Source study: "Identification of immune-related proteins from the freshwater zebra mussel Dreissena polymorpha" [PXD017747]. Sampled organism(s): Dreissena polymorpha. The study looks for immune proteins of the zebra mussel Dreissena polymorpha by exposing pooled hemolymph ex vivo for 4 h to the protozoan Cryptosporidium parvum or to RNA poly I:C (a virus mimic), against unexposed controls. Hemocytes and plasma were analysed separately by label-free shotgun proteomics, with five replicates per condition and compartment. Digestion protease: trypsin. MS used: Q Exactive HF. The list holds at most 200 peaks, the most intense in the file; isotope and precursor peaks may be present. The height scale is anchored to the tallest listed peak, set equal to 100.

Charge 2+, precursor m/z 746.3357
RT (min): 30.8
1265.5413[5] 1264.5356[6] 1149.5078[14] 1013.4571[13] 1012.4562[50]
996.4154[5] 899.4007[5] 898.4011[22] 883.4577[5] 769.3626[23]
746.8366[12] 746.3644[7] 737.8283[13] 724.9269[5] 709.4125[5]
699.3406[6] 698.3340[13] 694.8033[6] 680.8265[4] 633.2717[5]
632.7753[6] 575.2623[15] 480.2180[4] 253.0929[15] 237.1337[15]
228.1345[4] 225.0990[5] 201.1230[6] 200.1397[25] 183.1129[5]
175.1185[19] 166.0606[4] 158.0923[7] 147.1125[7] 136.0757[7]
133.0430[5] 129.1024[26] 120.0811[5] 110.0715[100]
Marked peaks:
- 110.0715: immonium H
- 133.0430: immonium C(cam)
- 136.0757: immonium Y
- 158.0923: y1-NH3
- 175.1185: y1
- 200.1397: a2
- 225.0990: internal DH-CO
- 228.1345: b2
- 253.0929: internal DH
- 480.2180: b4
- 575.2623: y9^2+
- 632.7753: y10^2+
- 633.2717: y10^2+ M+1
- 698.3340: y5
- 699.3406: y5 M+1
- 737.8283: parent-NH3^2+
- 769.3626: y6
- 898.4011: y7
- 899.4007: y7 M+1
- 1012.4562: y8
- 1013.4571: y8 M+1
- 1149.5078: y9
- 1264.5356: y10
- 1265.5413: y10 M+1
Peptide call: NIDHNEASYIC[Carbamidomethyl]R
Estimated confidence: 0.99
Alternatives: none
Modified residues: carbamidomethylation on C11
Molecular formula: C61H94N20O22S
Share of listed intensity explained: 77%
Bonds covered: 7 of 11
Measured neutral mass: 1490.657 Da